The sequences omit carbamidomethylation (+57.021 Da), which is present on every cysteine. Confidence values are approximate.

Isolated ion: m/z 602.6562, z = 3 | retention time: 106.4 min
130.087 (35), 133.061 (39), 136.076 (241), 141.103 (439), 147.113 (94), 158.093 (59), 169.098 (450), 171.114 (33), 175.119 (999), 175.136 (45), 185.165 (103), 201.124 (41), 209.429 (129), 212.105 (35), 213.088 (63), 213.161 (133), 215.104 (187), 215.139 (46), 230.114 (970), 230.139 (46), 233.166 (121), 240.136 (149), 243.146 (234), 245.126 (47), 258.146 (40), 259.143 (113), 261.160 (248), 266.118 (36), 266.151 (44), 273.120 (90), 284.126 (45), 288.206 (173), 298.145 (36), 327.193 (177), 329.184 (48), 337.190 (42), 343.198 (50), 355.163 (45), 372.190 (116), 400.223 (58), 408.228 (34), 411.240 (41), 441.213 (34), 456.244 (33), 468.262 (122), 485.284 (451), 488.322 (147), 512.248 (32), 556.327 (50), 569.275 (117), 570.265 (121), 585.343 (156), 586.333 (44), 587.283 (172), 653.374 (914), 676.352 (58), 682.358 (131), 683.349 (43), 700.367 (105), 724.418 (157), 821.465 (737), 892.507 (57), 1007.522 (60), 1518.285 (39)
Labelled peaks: 141.103 (internal AP-CO), 158.093 (y1-NH3), 169.098 (internal AP), 171.114 (internal GL), 175.119 (y1), 185.165 (internal LV-CO), 212.105 (b2-H2O), 213.088 (b2-NH3), 213.161 (internal LV), 215.104 (internal VD), 230.114 (b2), 240.136 (internal APA), 243.146 (y5(2+)), 266.151 (internal PAP), 284.126 (b3-NH3), 327.193 (y7(2+)), 329.184 (internal SAGL), 337.190 (internal APAP), 355.163 (b4-NH3), 372.190 (b4), 408.228 (internal PAPAA), 411.240 (y9(2+)), 441.213 (b5-H2O), 468.262 (y5-NH3), 485.284 (y5), 512.248 (b6-H2O), 556.327 (y6), 569.275 (b7-H2O), 570.265 (b7-NH3), 587.283 (b7), 653.374 (y7), 682.358 (b8-H2O), 683.349 (b8-NH3), 700.367 (b8), 724.418 (y8), 821.465 (y9), 892.507 (y10), 1007.522 (y11)
Rank 1: QTAASAGLVDAPAPAPAAAR (99%)
Modified residues: none | Formula: C77H128N24O26 | Calculated monoisotopic mass: 1804.9432 Da | Precursor error: +2.0 ppm | Cleavages seen: 12 of 19 | Protein's organism: Felis catus | Precursor neutral mass: 1804.947 Da | Stretches of unproven order: Q1-T2, S5-G7, P16-A19

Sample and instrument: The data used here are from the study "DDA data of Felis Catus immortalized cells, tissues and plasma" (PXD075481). Species of origin: Felis catus. The sample: material: brain tissue; health: healthy. Proteolysis: trypsin. Mass spectrometer Q Exactive HF, fragmentation HCD.